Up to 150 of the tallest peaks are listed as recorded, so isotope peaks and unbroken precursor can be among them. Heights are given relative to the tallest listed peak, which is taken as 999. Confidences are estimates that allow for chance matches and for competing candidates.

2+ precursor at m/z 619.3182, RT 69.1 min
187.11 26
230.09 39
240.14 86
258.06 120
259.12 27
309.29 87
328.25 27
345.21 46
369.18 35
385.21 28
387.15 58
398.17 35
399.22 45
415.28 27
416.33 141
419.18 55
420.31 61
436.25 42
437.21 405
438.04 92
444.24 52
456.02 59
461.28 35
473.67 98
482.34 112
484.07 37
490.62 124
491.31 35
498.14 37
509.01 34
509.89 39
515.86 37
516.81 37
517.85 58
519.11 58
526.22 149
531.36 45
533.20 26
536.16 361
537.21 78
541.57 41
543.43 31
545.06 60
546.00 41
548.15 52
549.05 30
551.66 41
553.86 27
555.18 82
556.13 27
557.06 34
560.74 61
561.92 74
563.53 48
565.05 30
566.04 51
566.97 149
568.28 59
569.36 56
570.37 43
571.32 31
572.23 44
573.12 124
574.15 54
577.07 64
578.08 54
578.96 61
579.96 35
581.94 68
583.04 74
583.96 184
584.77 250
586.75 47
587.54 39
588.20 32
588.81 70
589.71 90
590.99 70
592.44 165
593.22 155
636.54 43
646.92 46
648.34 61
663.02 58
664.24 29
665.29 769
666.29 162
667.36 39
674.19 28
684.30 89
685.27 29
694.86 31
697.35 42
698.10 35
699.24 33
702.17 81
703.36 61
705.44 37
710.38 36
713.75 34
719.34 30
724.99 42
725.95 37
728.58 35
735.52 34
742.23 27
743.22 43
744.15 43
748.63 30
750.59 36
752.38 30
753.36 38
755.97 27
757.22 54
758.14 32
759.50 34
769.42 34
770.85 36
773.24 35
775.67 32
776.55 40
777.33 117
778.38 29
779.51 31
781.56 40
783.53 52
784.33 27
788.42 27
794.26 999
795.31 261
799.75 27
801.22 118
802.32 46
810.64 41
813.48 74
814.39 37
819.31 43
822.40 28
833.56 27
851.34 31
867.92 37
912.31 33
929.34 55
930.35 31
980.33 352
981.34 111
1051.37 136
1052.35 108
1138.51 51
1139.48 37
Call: VSAWEEVQQR[Label:13C(6)]
Match confidence: confident
Modifications: a heavy SILAC label on R10 | Calculated mass: 1236.6194 Da | Backbone bonds with an ion: 8 of 9 | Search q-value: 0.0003 | Protein match: Brefeldin A-inhibited guanine nucleotide-exchange protein 1 (ARFGEF1, Q9Y6D6) | Protein positions: 1744-1753 | Species: Homo sapiens | Residues whose order the peaks leave open: Q9-R10
Peak annotations:
- a3+, 230.09
- b3-H2O+, 240.14
- b3+, 258.06
- y3+, 437.21
- y3+ isotope, 438.04
- y7++, 490.62
- y8++, 526.22
- y4+, 536.16
- y4+ isotope, 537.21
- b5-H2O+, 555.18
- b5-H2O+ isotope, 556.13
- b5+, 573.12
- b5+ isotope, 574.15
- y5+, 665.29
- y5+ isotope, 666.29
- b6+, 702.17
- y6-NH3+, 777.33
- y6-NH3+ isotope, 778.38
- y6+, 794.26
- y6+ isotope, 795.31
- b7+, 801.22
- b7+ isotope, 802.32
- b8-NH3+, 912.31
- b8+, 929.34
- b8+ isotope, 930.35
- y7+, 980.33
- y7+ isotope, 981.34
- y8+, 1051.37
- y8+ isotope, 1052.35
- y9+, 1138.51
- y9+ isotope, 1139.48

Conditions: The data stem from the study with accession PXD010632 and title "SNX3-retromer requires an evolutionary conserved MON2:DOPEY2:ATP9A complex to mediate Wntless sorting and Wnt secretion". Material from Homo sapiens was analysed. The sample: strain: RPE-1; material: cell lysate; extract: GFP nanotrap immunoprecipitation; silac channels: GFP (light), GFP-SNX3 (medium), GFP-SNX12 (heavy). Digest: trypsin. Mass spectrometer: LTQ Orbitrap Velos. Fragmentation method: CID. Fragment masses are of low resolution, good to about 0.5 m/z.